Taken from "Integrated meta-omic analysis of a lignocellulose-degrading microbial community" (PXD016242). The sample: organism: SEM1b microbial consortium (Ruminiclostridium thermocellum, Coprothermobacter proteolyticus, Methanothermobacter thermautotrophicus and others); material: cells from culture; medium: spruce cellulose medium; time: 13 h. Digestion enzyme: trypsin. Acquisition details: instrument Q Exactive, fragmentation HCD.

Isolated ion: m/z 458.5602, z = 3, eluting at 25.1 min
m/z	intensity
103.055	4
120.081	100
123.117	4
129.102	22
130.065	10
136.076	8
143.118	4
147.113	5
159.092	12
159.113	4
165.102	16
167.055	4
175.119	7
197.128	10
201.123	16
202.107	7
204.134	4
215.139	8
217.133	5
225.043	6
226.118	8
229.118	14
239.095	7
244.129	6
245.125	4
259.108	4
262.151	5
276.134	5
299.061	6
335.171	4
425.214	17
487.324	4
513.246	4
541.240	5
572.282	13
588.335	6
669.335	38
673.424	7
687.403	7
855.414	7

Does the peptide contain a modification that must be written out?
No, none.

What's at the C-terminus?
Arginine (R).

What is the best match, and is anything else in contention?
FQDKWPFYSR
Confidence: 99%

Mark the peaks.
175.119 (y1), 262.151 (y2), 425.214 (y3), 572.282 (y4), 669.335 (y5), 335.171 (y5^2+), 855.414 (y6), 276.134 (b2), 245.125 (y2-NH3), 259.108 (b2-NH3), 244.129 (internal DK), 120.081 (F immonium), 136.076 (Y immonium), 159.092 (W immonium)

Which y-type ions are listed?
y1, y2, y3, y4, y5 and y6.